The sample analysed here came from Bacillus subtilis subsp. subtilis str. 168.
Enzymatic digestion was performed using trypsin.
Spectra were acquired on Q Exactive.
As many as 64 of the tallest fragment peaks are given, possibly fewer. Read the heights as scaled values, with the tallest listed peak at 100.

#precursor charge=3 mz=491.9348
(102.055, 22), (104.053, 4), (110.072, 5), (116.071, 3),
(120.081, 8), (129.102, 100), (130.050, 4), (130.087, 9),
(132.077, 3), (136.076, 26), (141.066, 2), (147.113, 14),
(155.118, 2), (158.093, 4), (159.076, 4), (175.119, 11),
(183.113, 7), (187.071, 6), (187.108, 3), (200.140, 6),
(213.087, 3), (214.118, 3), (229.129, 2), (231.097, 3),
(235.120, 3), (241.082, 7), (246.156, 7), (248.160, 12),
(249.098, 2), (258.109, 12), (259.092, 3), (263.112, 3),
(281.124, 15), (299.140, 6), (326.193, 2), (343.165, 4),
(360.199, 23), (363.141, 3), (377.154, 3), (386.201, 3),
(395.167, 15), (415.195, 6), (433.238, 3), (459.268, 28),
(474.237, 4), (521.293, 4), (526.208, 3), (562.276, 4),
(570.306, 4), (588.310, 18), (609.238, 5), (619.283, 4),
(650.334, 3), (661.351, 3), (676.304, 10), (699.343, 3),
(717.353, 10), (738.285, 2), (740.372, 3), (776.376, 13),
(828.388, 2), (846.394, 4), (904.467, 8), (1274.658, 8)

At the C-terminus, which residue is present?
K = lysine.

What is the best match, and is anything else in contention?
AKGEAIKDVENATK
Match confidence: confident

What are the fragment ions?
m/z 102.055: immonium E
m/z 116.071: y2-NH3 2+
m/z 129.102: y1-H2O
m/z 130.087: y1-NH3
m/z 147.113: y1
m/z 183.113: b2-NH3
m/z 200.140: b2
m/z 248.160: y2
m/z 386.201: b4
m/z 433.238: y4
m/z 562.276: y5
m/z 661.351: y6
m/z 776.376: y7
m/z 904.467: y8
m/z 1274.658: y12